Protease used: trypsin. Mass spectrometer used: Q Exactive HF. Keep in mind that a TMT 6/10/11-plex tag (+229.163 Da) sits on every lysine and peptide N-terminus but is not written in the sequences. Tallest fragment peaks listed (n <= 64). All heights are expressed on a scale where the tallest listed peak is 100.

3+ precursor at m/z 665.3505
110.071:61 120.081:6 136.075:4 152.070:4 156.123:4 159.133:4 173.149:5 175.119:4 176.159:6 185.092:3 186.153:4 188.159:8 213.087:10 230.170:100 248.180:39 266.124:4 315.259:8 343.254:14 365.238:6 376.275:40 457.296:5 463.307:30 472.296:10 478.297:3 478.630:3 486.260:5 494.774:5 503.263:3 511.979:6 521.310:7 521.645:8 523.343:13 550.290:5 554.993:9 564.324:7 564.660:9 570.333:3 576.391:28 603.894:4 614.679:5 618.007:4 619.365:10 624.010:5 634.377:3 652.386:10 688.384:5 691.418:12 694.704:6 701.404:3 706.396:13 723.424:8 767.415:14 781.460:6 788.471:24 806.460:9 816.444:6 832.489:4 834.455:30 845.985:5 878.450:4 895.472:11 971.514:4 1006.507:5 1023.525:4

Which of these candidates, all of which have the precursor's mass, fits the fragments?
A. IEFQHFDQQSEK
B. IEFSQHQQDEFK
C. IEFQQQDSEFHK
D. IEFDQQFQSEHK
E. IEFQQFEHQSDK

Answer: B (IEFSQHQQDEFK). Matched b and y fragment ions: 4 for A, 14 for B, 4 for C, 4 for D and 5 for E.

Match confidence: high, 99%
Assigned peaks:
110.071 immonium H
120.081 immonium F
230.170 cleaved tag
266.124 internal QH
315.259 a1
343.254 b1
376.275 y1
472.296 b2
486.260 b6^2
503.263 y6-H2O^2
523.343 y2
550.290 b7^2
619.365 b3
634.377 y3-H2O
652.386 y3
688.384 b4-H2O
706.396 b4
767.415 y4
806.460 a5
816.444 b5-H2O
834.455 b5
878.450 y5-NH3
895.472 y5
971.514 b6
1006.507 y6-NH3
1023.525 y6